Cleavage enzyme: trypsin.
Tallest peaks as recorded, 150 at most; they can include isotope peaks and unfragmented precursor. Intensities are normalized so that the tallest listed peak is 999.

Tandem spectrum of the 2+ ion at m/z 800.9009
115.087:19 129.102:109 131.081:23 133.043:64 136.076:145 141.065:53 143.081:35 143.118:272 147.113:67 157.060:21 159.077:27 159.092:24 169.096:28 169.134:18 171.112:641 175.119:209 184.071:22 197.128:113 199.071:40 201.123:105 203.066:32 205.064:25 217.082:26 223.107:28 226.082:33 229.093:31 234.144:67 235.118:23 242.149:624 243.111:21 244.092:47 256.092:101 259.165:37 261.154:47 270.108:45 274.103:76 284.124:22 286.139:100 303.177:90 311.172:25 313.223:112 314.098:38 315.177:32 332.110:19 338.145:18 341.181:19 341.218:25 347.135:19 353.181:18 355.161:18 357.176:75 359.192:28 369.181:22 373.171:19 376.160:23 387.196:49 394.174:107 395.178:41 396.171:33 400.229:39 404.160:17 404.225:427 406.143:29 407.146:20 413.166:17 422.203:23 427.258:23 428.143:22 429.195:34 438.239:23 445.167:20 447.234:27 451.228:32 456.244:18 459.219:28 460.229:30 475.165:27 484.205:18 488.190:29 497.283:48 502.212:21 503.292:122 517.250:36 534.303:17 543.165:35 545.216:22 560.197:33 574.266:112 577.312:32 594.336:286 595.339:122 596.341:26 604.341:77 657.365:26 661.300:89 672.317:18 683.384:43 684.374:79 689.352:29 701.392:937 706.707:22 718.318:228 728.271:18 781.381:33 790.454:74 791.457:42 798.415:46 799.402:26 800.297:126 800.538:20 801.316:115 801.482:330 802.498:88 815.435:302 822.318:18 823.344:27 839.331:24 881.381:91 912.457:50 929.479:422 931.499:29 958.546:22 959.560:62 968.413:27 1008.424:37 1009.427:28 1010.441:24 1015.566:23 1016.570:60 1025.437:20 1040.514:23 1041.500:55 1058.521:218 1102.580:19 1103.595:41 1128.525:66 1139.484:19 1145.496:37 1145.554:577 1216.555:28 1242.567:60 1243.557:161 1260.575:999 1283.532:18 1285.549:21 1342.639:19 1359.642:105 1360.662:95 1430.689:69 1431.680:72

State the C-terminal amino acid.
The residue is arginine (R).

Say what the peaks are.
ion	m/z
y1 +R	175.12
y2 +Q	303.18
y3 +T	404.23
y4 +V	503.29
y5 +T	604.34
y6 +P	701.39
y7 +N	815.44
y8 +N	929.48
y9 +E	1058.52
y10 +S	1145.55
y11 +D	1260.58
y12 +V	1359.64
y13 +A	1430.69
b2 +VA	171.11
b3 +A	242.15
b4 +V	341.22
b5 +D	456.24
b7 +SE	672.32
y3-NH3	387.20
y6-H2O	683.38
y7-NH3	798.42
y8-NH3	912.46
y9-H2O	1040.51
y9-NH3	1041.50
y10-NH3	1128.53
y11-H2O	1242.57
y11-NH3	1243.56
a2	143.12
a4	313.22
internal AA-CO	115.09
internal AA	143.08
internal SE-H2O	199.07
internal TV	201.12
internal DS	203.07
internal SE	217.08
internal EN-H2O	226.08
internal NN	229.09
internal EN	244.09
internal AVD	286.14
internal DSE-H2O	314.10
internal DSE	332.11
internal AAVD	357.18
internal AVDS	373.17
internal SENN	445.17
y13+i	1431.68

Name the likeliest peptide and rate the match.
VAAVDSENNPTVTQR [near certain, 99%]
Likely also present: GM(+15.99)M(+15.99)GSSGPAPVPPPAGR (2+), giving b2 205.06, y4 400.23, y5 497.28, y6 594.34, y8 790.45, y10 958.55, y11 1015.57